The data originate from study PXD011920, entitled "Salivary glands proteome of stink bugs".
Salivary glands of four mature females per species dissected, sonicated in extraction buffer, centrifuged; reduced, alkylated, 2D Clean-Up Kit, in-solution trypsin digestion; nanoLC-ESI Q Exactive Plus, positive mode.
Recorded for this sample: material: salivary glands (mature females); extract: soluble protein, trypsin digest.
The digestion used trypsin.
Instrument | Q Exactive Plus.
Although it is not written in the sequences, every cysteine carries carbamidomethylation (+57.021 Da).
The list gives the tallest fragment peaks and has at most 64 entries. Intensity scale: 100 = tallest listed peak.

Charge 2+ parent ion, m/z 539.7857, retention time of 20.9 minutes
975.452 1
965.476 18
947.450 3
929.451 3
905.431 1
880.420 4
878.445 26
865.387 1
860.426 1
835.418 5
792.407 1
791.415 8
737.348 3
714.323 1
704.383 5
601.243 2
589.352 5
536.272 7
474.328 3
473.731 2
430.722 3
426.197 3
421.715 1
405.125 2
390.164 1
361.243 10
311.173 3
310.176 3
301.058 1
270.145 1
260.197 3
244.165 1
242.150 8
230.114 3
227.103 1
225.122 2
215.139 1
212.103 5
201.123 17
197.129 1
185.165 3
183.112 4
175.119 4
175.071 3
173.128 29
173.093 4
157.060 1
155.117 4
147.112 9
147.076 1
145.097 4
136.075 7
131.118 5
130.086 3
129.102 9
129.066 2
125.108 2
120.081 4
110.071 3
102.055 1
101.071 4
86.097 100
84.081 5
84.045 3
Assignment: LSSSDDITIK, near certain
Molecular formula: C45H79N11O19; Theoretical neutral mass: 1077.5554 Da; Precursor mass error: +1.4 ppm; Precursor neutral mass: 1077.557 Da
Explained peaks:
84.081 → imm. K-NH3
86.097 → imm. L/I
129.102 → y1-H2O
130.086 → y1-NH3
147.076 → internal-SS-CO
147.112 → y1
157.060 → internal-SS-H2O
173.128 → a2
175.071 → internal-SS
183.112 → b2-H2O
197.129 → internal-IT-H2O
201.123 → b2
215.139 → internal-IT
260.197 → y2
270.145 → b3-H2O
361.243 → y3
405.125 → internal-SSDD
430.722 → y8-H2O 2+
474.328 → y4
589.352 → y5
704.383 → y6
791.415 → y7
860.426 → y8-H2O
878.445 → y8
965.476 → y9